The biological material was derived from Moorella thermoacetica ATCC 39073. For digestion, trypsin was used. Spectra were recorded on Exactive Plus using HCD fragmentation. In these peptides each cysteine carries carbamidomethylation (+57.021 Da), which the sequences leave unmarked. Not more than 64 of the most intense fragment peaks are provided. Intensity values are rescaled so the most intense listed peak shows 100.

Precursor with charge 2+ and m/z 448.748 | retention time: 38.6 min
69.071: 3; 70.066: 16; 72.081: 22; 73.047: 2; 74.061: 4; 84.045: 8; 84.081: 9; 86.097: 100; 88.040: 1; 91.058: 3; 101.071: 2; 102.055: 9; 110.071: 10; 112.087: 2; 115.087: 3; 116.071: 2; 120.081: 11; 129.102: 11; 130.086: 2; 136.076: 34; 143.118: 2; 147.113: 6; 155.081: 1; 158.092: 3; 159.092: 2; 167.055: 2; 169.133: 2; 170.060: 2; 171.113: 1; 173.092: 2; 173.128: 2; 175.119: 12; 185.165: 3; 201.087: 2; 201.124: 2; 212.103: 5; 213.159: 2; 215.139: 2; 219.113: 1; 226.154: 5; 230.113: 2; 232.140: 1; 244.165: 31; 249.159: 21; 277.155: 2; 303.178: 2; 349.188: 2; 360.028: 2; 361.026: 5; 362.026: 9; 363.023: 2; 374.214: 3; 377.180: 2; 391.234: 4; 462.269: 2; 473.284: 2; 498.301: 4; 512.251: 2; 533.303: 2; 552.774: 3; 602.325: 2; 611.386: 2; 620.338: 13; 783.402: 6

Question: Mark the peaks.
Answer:
* 86.097 = immonium L/I
* 136.076 = immonium Y
* 244.165 = y2
* 249.159 = a2
* 70.066 = immonium P
* 620.338 = y6
* 120.081 = immonium F
* 129.102 = y1-H2O
* 84.081 = immonium K-NH3
* 783.402 = y7
* 147.113 = y1
* 212.103 = int GTA-H2O
* 226.154 = y2-H2O
* 391.234 = y3
* 74.061 = immonium T
* 277.155 = b2
* 130.086 = y1-NH3
* 230.113 = int GTA
* 377.180 = int GTAF
* 462.269 = y4
* 173.092 = int TA
* 602.325 = y6-H2O
* 155.081 = int TA-H2O
* 219.113 = int AF

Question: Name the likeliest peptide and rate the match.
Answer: IYGTAFPK
Confidence: confident

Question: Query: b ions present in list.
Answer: b2.

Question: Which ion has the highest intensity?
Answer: The peak at m/z 86.097 is immonium L/I: the immonium ion of leucine or isoleucine.